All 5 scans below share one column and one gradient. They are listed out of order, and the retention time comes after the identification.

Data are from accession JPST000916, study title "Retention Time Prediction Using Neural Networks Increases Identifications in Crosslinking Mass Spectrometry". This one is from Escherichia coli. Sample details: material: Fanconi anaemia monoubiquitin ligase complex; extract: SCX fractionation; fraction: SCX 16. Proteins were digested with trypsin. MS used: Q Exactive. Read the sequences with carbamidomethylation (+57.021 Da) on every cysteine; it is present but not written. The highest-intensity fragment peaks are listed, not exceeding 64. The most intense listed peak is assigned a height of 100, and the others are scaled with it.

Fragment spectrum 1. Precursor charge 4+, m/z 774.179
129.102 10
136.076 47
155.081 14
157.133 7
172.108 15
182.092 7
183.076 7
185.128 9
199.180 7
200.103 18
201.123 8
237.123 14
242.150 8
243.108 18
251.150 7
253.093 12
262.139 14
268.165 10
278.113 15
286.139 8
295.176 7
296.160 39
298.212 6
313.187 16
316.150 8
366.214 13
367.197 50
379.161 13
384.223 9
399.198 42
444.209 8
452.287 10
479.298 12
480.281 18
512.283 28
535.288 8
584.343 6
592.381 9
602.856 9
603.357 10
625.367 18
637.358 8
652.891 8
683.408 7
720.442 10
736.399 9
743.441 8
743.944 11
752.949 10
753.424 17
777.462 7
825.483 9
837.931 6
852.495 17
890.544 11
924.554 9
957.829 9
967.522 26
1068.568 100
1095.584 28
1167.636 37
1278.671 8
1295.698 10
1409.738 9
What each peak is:
* 262.14 = y2
* 399.20 = y3
* 512.28 = y4
* 625.37 = y5
* 753.42 = y6
* 852.50 = y7
* 967.52 = y8
* 1068.57 = y9
* 1167.64 = y10
* 1295.70 = y11
* 1409.74 = y12
* 200.10 = b2
* 313.19 = b3
* 384.22 = b4
* 129.10 = y1-18
* 736.40 = y6-17
* 1278.67 = y11-17
* 182.09 = b2-18
* 183.08 = b2-17
* 295.18 = b3-18
* 296.16 = b3-17
* 366.21 = b4-18
* 367.20 = b4-17
* 479.30 = b5-18
* 480.28 = b5-17
* 592.38 = b6-18
* 720.44 = b7-18
* 777.46 = b8-18
* 890.54 = b9-18
* 602.86 = b12-18(2+)
* 172.11 = a2
* 157.13 = int. AL-28
* 185.13 = int. AL
* 201.12 = int. VT
* 242.15 = int. LQ
* 243.11 = int. NQ
* 251.15 = int. LH
* 253.09 = int. HD
* 278.11 = int. YN
* 286.14 = int. ADV
* 298.21 = int. LAI
* 316.15 = int. VTD
* 379.16 = int. TYN
* 444.21 = int. QVTD
* 136.08 = imm(Y)
* 603.36 = b12-18(2+) isotope
Match: QALAILQGLKADVVTYNQVTDVQILHDK
Match probability: 99%
Elution time: 62.1 minutes

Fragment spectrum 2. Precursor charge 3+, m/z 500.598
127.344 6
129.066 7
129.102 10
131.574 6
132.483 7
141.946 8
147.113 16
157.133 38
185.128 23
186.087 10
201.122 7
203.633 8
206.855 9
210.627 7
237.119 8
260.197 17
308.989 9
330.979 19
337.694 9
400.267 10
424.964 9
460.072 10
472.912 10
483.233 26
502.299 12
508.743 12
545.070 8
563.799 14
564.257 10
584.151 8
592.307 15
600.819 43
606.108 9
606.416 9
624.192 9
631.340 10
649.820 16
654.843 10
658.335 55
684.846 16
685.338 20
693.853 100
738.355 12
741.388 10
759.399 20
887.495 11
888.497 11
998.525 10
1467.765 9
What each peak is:
* 147.11 = y1
* 260.20 = y2
* 502.30 = y4
* 631.34 = y5
* 759.40 = y6
* 887.50 = y7
* 600.82 = y10(2+)
* 658.34 = y11(2+)
* 693.85 = y12(2+)
* 185.13 = b2
* 741.39 = b7
* 129.10 = y1-18
* 998.53 = y8-17
* 563.80 = y9-17(2+)
* 592.31 = y10-17(2+)
* 649.82 = y11-17(2+)
* 684.85 = y12-18(2+)
* 685.34 = y12-17(2+)
* 157.13 = a2
* 186.09 = int. GQ
* 888.50 = y7 isotope
Match: IADGQQKQENQIK
Match probability: 99%
Elution time: 15.6 minutes

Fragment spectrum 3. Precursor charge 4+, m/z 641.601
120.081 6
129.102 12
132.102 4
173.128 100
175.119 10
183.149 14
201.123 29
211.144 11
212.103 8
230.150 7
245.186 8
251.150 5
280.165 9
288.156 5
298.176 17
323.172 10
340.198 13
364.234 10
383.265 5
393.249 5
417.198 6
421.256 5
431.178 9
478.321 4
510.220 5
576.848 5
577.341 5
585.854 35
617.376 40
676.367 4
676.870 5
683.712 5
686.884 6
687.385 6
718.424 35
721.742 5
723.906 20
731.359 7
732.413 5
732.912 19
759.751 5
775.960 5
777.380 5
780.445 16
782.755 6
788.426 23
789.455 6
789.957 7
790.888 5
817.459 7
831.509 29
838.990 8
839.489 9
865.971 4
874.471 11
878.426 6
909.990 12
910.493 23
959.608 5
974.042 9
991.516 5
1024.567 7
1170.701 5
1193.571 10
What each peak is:
* 175.12 = y1
* 421.26 = y3
* 617.38 = y5
* 718.42 = y6
* 831.51 = y7
* 959.61 = y8
* 1170.70 = y10
* 585.85 = y10(2+)
* 686.88 = y12(2+)
* 874.47 = y15(2+)
* 909.99 = y16(2+)
* 974.04 = y17(2+)
* 1024.57 = y18(2+)
* 788.43 = y21(3+)
* 201.12 = b2
* 288.16 = b3
* 576.85 = y10-18(2+)
* 577.34 = y10-17(2+)
* 173.13 = a2
* 212.10 = int. PN
* 230.15 = int. TK
* 280.17 = int. TPV-18
* 298.18 = int. TPV
* 340.20 = int. PNK
* 417.20 = int. SDIT
* 120.08 = imm(F)
* 687.39 = y12(2+) isotope
* 910.49 = y16(2+) isotope
Match: SLSDITKADFLSDPNKITPVFVR
Match probability: 99%
Elution time: 58.2 minutes

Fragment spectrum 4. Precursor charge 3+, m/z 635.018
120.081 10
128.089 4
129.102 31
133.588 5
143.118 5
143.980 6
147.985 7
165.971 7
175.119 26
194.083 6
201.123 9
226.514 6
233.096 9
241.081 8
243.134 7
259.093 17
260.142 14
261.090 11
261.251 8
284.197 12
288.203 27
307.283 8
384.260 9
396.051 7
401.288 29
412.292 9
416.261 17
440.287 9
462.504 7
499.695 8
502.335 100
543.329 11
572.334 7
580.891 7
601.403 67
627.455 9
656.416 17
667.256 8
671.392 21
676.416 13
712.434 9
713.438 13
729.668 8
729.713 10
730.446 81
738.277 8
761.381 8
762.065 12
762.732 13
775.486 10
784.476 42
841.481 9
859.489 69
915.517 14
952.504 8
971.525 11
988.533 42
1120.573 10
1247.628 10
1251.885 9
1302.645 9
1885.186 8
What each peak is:
* 175.12 = y1
* 288.20 = y2
* 401.29 = y3
* 502.34 = y4
* 601.40 = y5
* 730.45 = y6
* 859.49 = y7
* 988.53 = y8
* 1247.63 = y11
* 260.14 = b2
* 543.33 = b5
* 656.42 = b6
* 713.44 = b7
* 784.48 = b8
* 915.52 = b9
* 1302.65 = b12
* 384.26 = y3-17
* 712.43 = y6-18
* 841.48 = y7-18
* 201.12 = int. VT
* 233.10 = int. ME-28
* 241.08 = int. EE-18
* 259.09 = int. EE
* 261.09 = int. ME
* 284.20 = int. IGI
* 412.29 = int. KIGI
Match: MKIGIIGAMEEEVTLLR
Match probability: 98%
Elution time: 66.0 minutes

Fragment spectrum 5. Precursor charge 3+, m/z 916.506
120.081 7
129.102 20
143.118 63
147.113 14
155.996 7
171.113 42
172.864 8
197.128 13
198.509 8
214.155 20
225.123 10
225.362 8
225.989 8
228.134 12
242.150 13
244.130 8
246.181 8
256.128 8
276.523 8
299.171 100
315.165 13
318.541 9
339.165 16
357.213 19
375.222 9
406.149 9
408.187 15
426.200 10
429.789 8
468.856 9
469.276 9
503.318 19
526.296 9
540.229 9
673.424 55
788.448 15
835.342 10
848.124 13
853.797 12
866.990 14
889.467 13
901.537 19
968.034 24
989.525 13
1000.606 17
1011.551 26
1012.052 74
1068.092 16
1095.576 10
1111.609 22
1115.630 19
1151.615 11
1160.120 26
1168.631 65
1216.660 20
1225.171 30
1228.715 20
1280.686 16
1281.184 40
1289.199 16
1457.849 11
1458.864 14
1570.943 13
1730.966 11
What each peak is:
* 147.11 = y1
* 246.18 = y2
* 375.22 = y3
* 503.32 = y4
* 673.42 = y6
* 788.45 = y7
* 901.54 = y8
* 1000.61 = y9
* 1115.63 = y10
* 1228.72 = y11
* 1457.85 = y13
* 1570.94 = y14
* 1730.97 = y15
* 968.03 = y17(2+)
* 1011.55 = y18(2+)
* 1068.09 = y19(2+)
* 1111.61 = y20(2+)
* 1168.63 = y21(2+)
* 1225.17 = y22(2+)
* 1289.20 = y23(2+)
* 171.11 = b2
* 299.17 = b3
* 526.30 = b5
* 129.10 = y1-18
* 357.21 = y3-18
* 1160.12 = y21-17(2+)
* 1216.66 = y22-17(2+)
* 1280.69 = y23-17(2+)
* 143.12 = a2
* 214.16 = int. QL-28
* 228.13 = int. VQ
* 242.15 = int. QL
* 315.17 = int. LNS
* 120.08 = imm(F)
* 1281.18 = y23-17(2+) isotope
* 1458.86 = y13 isotope
Match: AVQLNSLSGFCLTKLDVLDGLKEVK
Match probability: 99%
Elution time: 64.0 minutes